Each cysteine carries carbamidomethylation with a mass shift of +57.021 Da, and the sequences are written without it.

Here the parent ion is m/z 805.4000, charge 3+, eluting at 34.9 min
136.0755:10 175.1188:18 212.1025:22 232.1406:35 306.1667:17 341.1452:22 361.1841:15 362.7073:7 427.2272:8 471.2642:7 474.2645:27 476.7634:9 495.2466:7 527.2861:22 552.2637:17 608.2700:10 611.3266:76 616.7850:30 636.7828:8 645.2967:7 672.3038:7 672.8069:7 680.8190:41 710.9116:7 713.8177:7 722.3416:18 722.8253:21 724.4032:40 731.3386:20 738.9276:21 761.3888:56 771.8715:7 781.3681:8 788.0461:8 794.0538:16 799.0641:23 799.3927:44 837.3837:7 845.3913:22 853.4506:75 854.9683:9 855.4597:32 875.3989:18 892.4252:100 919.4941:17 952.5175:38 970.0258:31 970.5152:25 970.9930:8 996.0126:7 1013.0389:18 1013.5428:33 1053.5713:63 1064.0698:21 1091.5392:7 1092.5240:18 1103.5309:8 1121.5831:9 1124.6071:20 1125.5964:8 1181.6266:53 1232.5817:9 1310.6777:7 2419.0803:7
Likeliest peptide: RKGEGYSNPNEGATVEIHLEGR selected as M+1
ID confidence: 90%
Calculated monoisotopic mass: 2412.1782 Da; Matched intensity: 77%; Backbone bonds with an ion: 15 of 21; Source protein: Peptidyl-prolyl cis-trans isomerase FKBP5 (FKBP5, Q13451); Location: 154-175; Species: Homo sapiens; Measured neutral mass: 2413.178 Da (M+1 peak)
Identified fragments: {"b8": 892.4252, "y5": 611.3266, "y7": 853.4506, "y9": 1053.5713, "y14(2+)": 761.3888, "y11": 1181.6266, "parent-NH3(3+)": 799.3927, "b13(2+)": 680.8190, "y6": 724.4032, "y8": 952.5175, "y2": 232.1406, "b11(2+)": 616.7850, "y4": 474.2645, "parent-H2O(3+)": 799.0641, "y9(2+)": 527.2861, "internal NP": 212.1025, "internal PNE": 341.1452, "b16(2+)": 845.3913, "b14-NH3(2+)": 722.8253, "y10": 1124.6071, "b14(2+)": 731.3386, "b14-H2O(2+)": 722.3416, "b8-NH3": 875.3989, "y1": 175.1188, "b10(2+)": 552.2637, "y5(2+)": 306.1667, "y3": 361.1841, "Imm-Y": 136.0755, "b11-NH3(2+)": 608.2700, "b11": 1232.5817, "y8(2+)": 476.7634, "b12-NH3(2+)": 636.7828, "b10": 1103.5309, "y7(2+)": 427.2272, "b13-NH3(2+)+i": 672.8069, "b20(2+)": 1091.5392, "b12(2+)": 645.2967, "b15-H2O(2+)": 771.8715, "y12": 1310.6777, "b9(2+)": 495.2466, "b13-NH3(2+)": 672.3038, "b4": 471.2642, "y6(2+)": 362.7073}

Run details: Organism(s): Homo sapiens. Proteolysis was carried out with trypsin. How were the ions fragmented? By HCD.